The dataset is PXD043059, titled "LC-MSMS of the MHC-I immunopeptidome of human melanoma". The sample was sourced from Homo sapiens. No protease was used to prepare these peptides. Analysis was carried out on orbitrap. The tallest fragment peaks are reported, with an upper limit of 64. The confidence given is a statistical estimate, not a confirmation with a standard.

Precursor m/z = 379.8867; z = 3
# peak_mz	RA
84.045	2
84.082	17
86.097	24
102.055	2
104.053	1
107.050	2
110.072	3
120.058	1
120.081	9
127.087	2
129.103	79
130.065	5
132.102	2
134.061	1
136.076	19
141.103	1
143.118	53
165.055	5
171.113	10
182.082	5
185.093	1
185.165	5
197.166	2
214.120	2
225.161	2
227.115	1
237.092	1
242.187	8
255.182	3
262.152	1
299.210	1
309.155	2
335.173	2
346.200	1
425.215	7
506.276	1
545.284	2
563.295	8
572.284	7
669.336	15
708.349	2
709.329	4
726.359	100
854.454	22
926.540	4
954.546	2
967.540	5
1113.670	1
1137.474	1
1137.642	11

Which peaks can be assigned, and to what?
* 182.082 = y1 +Y
* 425.215 = y3 +SR
* 572.284 = y4 +F
* 669.336 = y5 +P
* 335.173 = y5 2+
* 726.359 = y6 +G
* 854.454 = y7 +K
* 967.540 = y8 +L
* 171.113 = b2 +AV
* 708.349 = y6-H2O
* 709.329 = y6-NH3
* 143.118 = a2
* 1137.642 = precursor
* 242.187 = int. LK
* 299.210 = int. LKG
* 84.082 = Imm-K-NH3
* 86.097 = Imm-L/I
* 120.081 = Imm-F
* 136.076 = Imm-Y

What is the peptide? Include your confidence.
AVLKGPFSRY, very strong, 99%

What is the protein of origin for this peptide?
Dolichyl-diphosphooligosaccharide--protein glycosyltransferase subunit 1 (RPN1, P04843), residues 255 to 264.

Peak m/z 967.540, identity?
The signal at m/z 967.540 is annotated y8: the last 8 residues (LKGPFSRY), charge 1+.